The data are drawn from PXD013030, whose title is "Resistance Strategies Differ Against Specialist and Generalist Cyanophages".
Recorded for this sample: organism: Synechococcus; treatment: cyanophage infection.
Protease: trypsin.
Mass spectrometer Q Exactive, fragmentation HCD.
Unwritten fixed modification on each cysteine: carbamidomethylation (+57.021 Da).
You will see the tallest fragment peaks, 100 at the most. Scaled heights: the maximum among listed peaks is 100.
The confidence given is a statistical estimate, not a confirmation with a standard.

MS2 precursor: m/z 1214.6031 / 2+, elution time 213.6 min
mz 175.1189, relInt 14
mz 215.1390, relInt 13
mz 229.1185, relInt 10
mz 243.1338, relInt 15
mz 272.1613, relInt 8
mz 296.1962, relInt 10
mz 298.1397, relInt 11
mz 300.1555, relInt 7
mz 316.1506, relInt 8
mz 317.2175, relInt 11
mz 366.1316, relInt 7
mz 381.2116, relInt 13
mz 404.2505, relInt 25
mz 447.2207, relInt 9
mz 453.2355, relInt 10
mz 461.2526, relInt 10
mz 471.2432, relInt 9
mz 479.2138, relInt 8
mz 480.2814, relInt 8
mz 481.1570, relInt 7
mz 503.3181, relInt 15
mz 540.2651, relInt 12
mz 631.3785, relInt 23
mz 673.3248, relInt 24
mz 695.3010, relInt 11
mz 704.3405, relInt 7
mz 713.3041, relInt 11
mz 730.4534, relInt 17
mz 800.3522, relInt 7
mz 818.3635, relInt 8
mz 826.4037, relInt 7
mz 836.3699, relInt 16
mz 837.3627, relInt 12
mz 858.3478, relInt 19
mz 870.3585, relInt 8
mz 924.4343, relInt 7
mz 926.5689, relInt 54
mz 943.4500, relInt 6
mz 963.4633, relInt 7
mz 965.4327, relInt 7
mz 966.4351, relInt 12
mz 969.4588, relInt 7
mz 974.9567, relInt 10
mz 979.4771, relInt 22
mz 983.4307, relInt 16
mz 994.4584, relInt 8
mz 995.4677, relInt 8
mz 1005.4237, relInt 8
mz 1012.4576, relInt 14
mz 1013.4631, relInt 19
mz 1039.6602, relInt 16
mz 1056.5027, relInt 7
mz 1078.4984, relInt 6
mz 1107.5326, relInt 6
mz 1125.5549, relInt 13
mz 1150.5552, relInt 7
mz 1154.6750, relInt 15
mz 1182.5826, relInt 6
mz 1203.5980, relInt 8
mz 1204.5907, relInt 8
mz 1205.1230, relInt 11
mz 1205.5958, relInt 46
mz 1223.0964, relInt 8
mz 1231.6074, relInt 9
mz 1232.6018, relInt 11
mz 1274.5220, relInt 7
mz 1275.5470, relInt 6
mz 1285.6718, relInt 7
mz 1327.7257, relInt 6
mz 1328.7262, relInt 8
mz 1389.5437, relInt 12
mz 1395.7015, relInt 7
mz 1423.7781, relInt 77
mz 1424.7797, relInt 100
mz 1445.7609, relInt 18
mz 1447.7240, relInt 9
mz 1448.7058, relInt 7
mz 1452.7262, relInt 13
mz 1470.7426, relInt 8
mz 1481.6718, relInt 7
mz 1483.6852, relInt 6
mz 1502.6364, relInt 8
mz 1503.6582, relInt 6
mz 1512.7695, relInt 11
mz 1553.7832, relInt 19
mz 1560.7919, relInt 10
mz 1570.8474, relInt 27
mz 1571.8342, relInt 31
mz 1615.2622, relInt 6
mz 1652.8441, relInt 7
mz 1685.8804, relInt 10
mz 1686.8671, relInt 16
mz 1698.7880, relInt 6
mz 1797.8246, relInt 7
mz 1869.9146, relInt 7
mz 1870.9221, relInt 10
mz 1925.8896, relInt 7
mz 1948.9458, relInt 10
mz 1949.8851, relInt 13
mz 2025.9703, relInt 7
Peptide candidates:
#1 ELLDSYDFPGDDIPVVQVSGLK, carrying a sodium ion in place of a proton (+21.982 Da) at an undetermined site [90%]
Ions assigned: 317.2175: y(3), 404.2505: y(4), 503.3181: y(5), 631.3785: y(6), 730.4534: y(7), 926.5689: y(9), 1039.6602: y(10), 1154.6750: y(11), 1423.7781: y(14), 1570.8474: y(15), 1870.9221: y(17), 979.4771: y(18)^2, 243.1338: b(2), 471.2432: b(4), 858.3478: b(7), 1005.4237: b(8), 1274.5220: b(11), 1389.5437: b(12), 1502.6364: b(13), 1797.8246: b(16), 1925.8896: b(17), 453.2355: b(4)-H2O, 540.2651: b(5)-H2O, 215.1390: a(2), 1205.5958: precursor-H2O^2, 296.1962: int PVV, 298.1397: int LDS-H2O, 316.1506: int LDS, 366.1316: int DSY, 479.2138: int LDSY, 1424.7797: y(14)+i